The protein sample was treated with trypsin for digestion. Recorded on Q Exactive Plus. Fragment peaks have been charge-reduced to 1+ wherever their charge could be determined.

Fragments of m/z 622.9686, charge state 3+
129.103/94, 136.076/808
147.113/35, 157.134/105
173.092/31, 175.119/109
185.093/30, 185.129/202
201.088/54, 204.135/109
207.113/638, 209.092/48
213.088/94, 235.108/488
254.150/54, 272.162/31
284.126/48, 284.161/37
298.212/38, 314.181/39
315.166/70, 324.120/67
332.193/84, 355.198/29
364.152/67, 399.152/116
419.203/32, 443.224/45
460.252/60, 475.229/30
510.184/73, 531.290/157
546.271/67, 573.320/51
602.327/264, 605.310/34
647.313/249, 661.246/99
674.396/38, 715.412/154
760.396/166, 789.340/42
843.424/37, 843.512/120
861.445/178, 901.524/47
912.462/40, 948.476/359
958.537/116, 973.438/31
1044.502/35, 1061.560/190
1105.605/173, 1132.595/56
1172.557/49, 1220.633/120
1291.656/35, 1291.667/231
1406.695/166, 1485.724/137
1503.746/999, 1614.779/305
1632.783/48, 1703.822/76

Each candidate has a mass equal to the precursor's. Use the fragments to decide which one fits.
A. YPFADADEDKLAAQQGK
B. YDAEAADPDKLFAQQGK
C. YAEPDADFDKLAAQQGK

Selected: C, YAEPDADFDKLAAQQGK.

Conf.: 0.99
Assigned peaks: 147.113 is y1, 204.135 is y2, 332.193 is y3, 460.252 is y4, 531.290 is y5, 602.327 is y6, 715.412 is y7, 843.512 is y8, 958.537 is y9, 1105.605 is y10, 1220.633 is y11, 1291.667 is y12, 1406.695 is y13, 1503.746 is y14, 1632.783 is y15, 1703.822 is y16, 235.108 is b2, 364.152 is b3, 129.103 is y1-18, 314.181 is y3-18, 315.166 is y3-17, 443.224 is y4-17, 1614.779 is y15-18, 207.113 is a2, 157.134 is internal-LA-28, 173.092 is internal-AE-28, 185.093 is internal-PD-28, 185.129 is internal-LA, 201.088 is internal-AE, 213.088 is internal-PD, 284.126 is internal-PDA, 399.152 is internal-PDAD, 661.246 is internal-PDADFD, 136.076 is Y immonium